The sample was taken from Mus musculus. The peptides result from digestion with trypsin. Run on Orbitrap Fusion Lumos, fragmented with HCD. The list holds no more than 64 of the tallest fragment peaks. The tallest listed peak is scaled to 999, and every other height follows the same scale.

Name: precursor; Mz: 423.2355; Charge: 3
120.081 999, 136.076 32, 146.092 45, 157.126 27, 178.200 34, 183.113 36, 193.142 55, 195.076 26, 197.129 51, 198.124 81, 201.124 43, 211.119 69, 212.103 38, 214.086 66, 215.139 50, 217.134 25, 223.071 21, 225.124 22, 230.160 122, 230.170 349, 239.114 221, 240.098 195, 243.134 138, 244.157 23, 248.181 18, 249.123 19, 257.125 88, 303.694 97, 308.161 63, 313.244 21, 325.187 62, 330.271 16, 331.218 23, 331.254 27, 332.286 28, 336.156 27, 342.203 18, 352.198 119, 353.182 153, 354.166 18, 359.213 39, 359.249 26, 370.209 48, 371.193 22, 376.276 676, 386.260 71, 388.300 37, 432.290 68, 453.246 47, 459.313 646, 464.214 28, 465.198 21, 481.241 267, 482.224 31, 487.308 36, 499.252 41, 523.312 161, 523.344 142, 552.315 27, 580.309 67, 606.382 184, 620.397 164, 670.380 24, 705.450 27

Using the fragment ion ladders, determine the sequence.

The precursor at m/z 423.2355 with charge 3+ has a neutral mass of 1266.685 Da.

y ladder as read from the C-terminus, with water plus a proton (19.018) as the base:
y1 376.276: +357.258 = K(+229.16)
y2 523.312: +147.036 = M(+15.99)
y3 670.380: +147.068 = F
MH+ - last y ion: 597.31 = residues left unassigned

The b ions, taken from the N-terminus, build up from a proton (1.007):
b2 257.125: +256.118 = maybe Q + Q
b3 370.209: +113.084 = L/I
b4 499.252: +129.043 = E

Across the two ladders, b 499.252 to the complement of y 670.380: 99.07 = V

Combined: <gap 256.118>LEVFM(ox)K(tmt). These steps give only the mass of each gap. Leu and Ile weigh the same, so both are written L.

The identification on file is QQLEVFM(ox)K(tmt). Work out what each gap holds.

256.118: QQ, 256.117 by calculation
The whole peptide comes to 1266.684 Da, against 1266.685 measured.

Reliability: very strong, 99%
Annotation: 120.081 immonium F, 215.139 internal LE-CO, 225.124 internal LE-H2O, 230.170 cleaved tag, 239.114 b2-H2O, 240.098 b2-NH3, 243.134 internal LE, 257.125 b2, 342.203 internal LEV, 352.198 b3-H2O, 353.182 b3-NH3, 359.249 y1-NH3, 370.209 b3, 371.193 internal QLE, 376.276 y1, 459.313 y2-CH4SO, 481.241 b4-H2O, 482.224 b4-NH3, 499.252 b4, 523.312 y2, 580.309 b5-H2O, 606.382 y3-CH4SO, 670.380 y3, 705.450 y4-CH4SO